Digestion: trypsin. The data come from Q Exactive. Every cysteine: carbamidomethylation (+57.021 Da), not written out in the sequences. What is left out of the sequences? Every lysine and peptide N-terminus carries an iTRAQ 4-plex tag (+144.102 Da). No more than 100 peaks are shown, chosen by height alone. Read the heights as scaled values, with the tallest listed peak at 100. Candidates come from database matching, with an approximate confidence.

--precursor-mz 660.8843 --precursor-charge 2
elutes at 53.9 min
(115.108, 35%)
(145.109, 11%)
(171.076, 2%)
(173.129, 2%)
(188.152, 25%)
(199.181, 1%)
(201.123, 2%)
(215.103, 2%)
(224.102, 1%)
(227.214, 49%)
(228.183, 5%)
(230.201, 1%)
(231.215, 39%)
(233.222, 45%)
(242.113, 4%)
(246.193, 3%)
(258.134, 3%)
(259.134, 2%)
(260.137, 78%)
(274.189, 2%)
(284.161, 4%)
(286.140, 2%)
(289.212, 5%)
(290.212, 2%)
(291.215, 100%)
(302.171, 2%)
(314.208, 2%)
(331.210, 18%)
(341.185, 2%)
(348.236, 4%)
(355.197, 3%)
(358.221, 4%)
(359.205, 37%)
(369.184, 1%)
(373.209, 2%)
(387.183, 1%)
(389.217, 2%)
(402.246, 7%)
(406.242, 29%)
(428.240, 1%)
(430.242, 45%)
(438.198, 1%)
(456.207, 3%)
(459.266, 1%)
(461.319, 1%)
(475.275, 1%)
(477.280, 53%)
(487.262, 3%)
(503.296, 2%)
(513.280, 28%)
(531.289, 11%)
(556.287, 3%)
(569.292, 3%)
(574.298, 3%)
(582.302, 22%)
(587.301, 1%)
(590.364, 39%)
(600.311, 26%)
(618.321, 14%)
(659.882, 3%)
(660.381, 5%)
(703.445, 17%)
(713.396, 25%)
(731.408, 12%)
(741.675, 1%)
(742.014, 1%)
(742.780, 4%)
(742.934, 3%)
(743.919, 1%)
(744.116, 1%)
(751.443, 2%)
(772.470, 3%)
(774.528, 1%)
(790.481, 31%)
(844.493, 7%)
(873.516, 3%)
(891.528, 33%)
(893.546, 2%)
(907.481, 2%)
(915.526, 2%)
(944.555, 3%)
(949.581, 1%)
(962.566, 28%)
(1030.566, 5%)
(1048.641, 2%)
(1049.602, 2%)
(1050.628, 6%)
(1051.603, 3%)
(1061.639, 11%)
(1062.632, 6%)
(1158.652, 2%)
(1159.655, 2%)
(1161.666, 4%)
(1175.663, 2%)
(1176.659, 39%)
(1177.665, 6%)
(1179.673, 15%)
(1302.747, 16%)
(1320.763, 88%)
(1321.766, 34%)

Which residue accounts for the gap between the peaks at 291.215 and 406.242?
Taking the difference yields 115.027, in agreement with aspartate (D), residue mass 115.027.

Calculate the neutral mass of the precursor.
1319.754 Da, i.e. (m/z − 1.00728) × 2.

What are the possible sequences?
#1 DVATSLIADK	0.99

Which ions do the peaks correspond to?
tag reporter	115.108
whole tag	145.109
internal SL-CO	173.129
internal SL	201.123
b1	260.137
y1-NH3	274.189
internal TSL-H2O	284.161
y1	291.215
internal TSL	302.171
internal SLI	314.208
a2	331.210
b2	359.205
internal ATSL	373.209
y2-NH3	389.217
a3	402.246
y2	406.242
b3	430.242
y3-H2O	459.266
y3	477.280
a4	503.296
b4-H2O	513.280
b4	531.289
y4	590.364
b5-H2O	600.311
b5	618.321
y5	703.445
b6-H2O	713.396
b6	731.408
y6-H2O	772.470
y6	790.481
b7	844.493
y7-H2O	873.516
y7	891.528
b8	915.526
y8-H2O	944.555
y8	962.566
y9	1061.639
precursor	1320.763
precursor iso1	1321.766

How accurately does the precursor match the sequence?
The theoretical value, m/z 660.8843, yields a relative error of 0.0 ppm.

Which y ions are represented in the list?
y1, y2, y3, y4, y5, y6, y7, y8 and y9.